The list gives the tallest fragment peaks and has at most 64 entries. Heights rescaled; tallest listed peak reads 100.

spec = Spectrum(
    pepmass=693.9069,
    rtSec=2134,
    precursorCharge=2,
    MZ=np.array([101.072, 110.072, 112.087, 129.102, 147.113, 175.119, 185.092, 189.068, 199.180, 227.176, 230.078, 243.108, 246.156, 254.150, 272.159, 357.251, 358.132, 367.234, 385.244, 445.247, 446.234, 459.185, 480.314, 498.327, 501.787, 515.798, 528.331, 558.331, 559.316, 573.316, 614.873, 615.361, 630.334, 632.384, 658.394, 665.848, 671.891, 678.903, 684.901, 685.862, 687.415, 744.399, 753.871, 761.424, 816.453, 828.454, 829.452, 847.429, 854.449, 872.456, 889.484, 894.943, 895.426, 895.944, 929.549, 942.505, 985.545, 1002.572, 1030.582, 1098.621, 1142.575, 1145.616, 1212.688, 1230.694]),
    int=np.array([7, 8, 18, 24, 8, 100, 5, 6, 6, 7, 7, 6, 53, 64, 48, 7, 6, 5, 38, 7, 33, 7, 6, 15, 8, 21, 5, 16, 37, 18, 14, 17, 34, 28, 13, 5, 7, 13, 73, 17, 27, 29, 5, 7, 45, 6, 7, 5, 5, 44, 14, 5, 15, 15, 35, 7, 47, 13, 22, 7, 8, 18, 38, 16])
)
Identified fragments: immonium Q 101.072, immonium R-NH3 112.087, y1 175.119, internal-LL-CO 199.180, internal-LL 227.176, b3-H2O 254.150, b3 272.159, a4 357.251, b4-H2O 367.234, b4 385.244, y7++ 445.247, b5-H2O 480.314, b5 498.327, y8++ 501.787, y4-NH3 528.331, y9++ 558.331, y10++ 614.873, y5-NH3 615.361, y5 632.384, y11++ 658.394, parent-H2O++ 684.901, y6-NH3 744.399, y6 761.424, y7-NH3 872.456, y7 889.484, y8-NH3 985.545, y8 1002.572, y9-NH3 1098.621, b11 1212.688
Potential peptides:
1) ASLLLQESTLRR (high)
Modifications: none
Calculated monoisotopic mass: 1385.7991 Da
Mass error: +0.1 ppm
Intensity explained: 56%
Bond coverage: 8 of 11
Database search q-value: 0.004
Protein's organism: Frankia alni
Residues whose order the peaks leave open: S8-R11
Apparently also in the isolation window: GANDTLEKIAEAR [z=2] - b3 243.108, y2 246.156, y4 446.234, b5 459.185, y5 559.316, y6 687.415, y7 816.453, y9 1030.582, b11 1142.575, y10 1145.616

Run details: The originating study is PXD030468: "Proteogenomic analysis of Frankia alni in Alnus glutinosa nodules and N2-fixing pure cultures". Sample organism: Frankia alni. Sample details: strain: ACN14a. The protein sample was treated with trypsin for digestion. MS/MS acquired on Q Exactive HF.